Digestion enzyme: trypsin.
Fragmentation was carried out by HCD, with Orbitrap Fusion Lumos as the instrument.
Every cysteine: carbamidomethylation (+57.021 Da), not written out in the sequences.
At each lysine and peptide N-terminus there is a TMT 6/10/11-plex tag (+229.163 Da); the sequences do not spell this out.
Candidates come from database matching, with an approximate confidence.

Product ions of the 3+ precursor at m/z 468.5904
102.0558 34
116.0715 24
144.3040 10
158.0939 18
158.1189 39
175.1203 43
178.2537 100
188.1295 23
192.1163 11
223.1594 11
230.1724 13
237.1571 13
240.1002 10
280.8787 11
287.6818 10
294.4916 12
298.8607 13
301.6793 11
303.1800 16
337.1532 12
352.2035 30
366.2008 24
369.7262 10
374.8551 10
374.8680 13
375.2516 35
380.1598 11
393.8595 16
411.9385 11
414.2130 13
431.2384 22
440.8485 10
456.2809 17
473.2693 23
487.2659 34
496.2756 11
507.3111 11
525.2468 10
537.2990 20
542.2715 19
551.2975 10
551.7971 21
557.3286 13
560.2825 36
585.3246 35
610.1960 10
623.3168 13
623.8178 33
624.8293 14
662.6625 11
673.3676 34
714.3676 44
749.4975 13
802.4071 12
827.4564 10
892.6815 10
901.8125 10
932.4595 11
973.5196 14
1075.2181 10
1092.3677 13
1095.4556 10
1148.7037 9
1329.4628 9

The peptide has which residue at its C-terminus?
That is arginine (R).

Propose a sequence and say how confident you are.
SREELEQQR
Probability: 0.99

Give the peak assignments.
714.3676 [b4-17] | 175.1203 [y1] | 560.2825 [y4] | 585.3246 [b3-17] | 487.2659 [b6^2] | 102.0558 [Imm-E] | 673.3676 [y5] | 366.2008 [b4^2] | 431.2384 [y3] | 542.2715 [y4-18] | 158.0939 [y1-17] | 456.2809 [b2-17] | 303.1800 [y2] | 973.5196 [b6] | 230.1724 [intact tag] | 237.1571 [b2^2] | 414.2130 [y3-17] | 802.4071 [y6] | 301.6793 [b3^2] | 551.2975 [b7^2] | 827.4564 [b5-17]